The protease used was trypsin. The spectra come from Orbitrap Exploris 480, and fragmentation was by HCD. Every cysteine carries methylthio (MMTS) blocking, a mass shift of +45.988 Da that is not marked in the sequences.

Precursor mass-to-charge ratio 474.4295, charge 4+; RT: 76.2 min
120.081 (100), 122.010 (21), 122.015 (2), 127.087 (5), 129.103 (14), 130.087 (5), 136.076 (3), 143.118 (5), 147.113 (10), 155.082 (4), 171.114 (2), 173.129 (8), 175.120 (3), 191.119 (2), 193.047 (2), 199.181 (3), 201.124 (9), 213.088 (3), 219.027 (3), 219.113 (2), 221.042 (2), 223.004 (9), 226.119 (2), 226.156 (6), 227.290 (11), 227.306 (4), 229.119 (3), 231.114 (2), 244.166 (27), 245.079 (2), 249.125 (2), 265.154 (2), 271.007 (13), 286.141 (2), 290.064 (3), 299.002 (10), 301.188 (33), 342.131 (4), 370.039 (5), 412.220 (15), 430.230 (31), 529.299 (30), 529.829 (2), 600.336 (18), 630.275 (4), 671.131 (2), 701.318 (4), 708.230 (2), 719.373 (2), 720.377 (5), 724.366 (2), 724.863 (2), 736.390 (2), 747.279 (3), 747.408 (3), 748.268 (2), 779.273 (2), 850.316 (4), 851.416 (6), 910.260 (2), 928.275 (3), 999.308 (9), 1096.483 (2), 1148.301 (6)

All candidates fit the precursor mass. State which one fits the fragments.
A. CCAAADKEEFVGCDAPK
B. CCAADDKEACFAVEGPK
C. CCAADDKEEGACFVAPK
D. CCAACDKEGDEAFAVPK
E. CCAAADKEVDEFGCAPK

Answer: B

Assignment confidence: 0.99
Annotated peaks: 120.081 -> Imm-F | 122.010 -> a1 | 127.087 -> internal-GP-CO | 129.103 -> y1-H2O | 130.087 -> y1-NH3 | 143.118 -> internal-AV-CO | 147.113 -> y1 | 155.082 -> internal-GP | 171.114 -> internal-AV | 191.119 -> internal-FA-CO | 193.047 -> internal-CA-CO | 201.124 -> internal-VE-CO | 219.113 -> internal-FA | 221.042 -> internal-CA | 226.156 -> y2-H2O | 229.119 -> internal-VE | 244.166 -> y2 | 265.154 -> y5++ | 271.007 -> a2 | 286.141 -> internal-VEG | 299.002 -> b2 | 301.188 -> y3 | 370.039 -> b3 | 412.220 -> y4-H2O | 430.230 -> y4 | 529.299 -> y5 | 600.336 -> y6 | 671.131 -> b6 | 747.408 -> y7 | 910.260 -> b8-H2O | 928.275 -> b8 | 999.308 -> b9 | 1096.483 -> y10 | 1148.301 -> b10